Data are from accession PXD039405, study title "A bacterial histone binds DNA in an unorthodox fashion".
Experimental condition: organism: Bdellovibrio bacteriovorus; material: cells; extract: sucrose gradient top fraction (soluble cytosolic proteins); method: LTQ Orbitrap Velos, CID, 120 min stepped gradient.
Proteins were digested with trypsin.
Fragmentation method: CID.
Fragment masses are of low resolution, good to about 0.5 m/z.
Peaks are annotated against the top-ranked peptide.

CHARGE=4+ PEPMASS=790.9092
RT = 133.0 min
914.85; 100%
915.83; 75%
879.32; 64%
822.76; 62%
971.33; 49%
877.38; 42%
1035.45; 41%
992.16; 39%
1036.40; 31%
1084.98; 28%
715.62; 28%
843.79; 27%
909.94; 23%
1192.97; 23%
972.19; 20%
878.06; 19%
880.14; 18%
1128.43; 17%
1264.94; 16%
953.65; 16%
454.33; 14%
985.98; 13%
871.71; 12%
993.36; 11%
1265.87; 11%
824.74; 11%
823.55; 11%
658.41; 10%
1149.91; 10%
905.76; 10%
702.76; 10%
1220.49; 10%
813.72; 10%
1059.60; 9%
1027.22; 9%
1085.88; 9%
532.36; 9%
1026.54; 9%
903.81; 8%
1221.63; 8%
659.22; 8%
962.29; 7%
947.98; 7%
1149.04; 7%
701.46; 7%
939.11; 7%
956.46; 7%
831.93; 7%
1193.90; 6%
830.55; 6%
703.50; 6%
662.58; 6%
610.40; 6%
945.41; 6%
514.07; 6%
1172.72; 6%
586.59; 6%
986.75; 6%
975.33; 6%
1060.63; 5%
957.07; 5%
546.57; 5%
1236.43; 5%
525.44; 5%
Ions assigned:
830.55,y7
945.41,y8
1059.60,y9
1172.72,y10
715.62,y12^2+
822.76,y14^2+
879.32,y15^2+
914.85,y16^2+
971.33,y17^2+
1035.45,y18^2+
1084.98,y19^2+
1149.04,y20^2+
1192.97,y21^2+
1236.43,y22^2+
824.74,y22^3+
1264.94,y23^2+
843.79,y23^3+
877.38,y24^3+
532.36,b5
1220.49,b12
702.76,b14^2+
975.33,b10-H2O
1060.63,y9 isotope
1221.63,b12 isotope
Match: TSDLDTGSSEVQIALLTAK(+58.01)INDLTNHFAK
ID confidence: likely, 70%
Observed mass: 3159.608 Da